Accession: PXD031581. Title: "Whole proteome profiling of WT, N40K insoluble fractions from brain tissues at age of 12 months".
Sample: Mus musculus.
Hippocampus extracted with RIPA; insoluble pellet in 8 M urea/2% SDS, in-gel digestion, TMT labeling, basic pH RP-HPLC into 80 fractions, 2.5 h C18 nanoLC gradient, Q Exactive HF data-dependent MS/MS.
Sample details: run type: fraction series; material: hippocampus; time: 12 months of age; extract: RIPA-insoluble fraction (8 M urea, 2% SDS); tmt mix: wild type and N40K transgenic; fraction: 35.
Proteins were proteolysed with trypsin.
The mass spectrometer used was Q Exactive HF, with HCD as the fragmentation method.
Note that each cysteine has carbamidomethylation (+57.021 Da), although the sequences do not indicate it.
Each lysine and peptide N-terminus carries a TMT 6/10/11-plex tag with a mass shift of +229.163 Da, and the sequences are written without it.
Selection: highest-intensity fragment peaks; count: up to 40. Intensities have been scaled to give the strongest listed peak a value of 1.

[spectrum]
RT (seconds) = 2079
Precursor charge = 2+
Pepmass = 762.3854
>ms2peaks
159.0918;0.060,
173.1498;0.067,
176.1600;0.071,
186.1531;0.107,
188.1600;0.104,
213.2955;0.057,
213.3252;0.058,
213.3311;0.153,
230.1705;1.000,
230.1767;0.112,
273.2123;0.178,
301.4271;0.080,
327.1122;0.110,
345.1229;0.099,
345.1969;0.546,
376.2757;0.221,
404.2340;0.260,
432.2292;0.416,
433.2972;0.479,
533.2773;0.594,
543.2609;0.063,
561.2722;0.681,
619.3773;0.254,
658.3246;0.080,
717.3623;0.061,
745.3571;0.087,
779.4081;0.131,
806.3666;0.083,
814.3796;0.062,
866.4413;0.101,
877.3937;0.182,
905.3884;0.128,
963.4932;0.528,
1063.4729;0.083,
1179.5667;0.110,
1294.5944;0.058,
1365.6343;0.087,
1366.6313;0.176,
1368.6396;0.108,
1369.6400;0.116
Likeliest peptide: DSEPSCWGK
P(correct): 0.99
Alternatives: n/a
Molecular formula: C60[13C]8H104N14[15N]2O21S
Error: +4.6 ppm
Explained intensity: 78%
Bonds covered: 8 of 8
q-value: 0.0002
From protein: Plakophilin-4 (Pkp4, Q68FH0)
Location: 779-787
Ions assigned:
m/z 230.1705: whole tag
m/z 561.2722: b3
m/z 533.2773: a3
m/z 345.1969: b1
m/z 963.4932: y6
m/z 433.2972: y2
m/z 432.2292: b2
m/z 404.2340: a2
m/z 619.3773: y3
m/z 376.2757: y1
m/z 877.3937: a6
m/z 779.4081: y4
m/z 905.3884: b6
m/z 1179.5667: y8
m/z 327.1122: internal PSC-H2O
m/z 866.4413: y5
m/z 345.1229: internal PSC
m/z 745.3571: b5
m/z 658.3246: b4
m/z 543.2609: b3-H2O
m/z 717.3623: a5
m/z 159.0918: imm W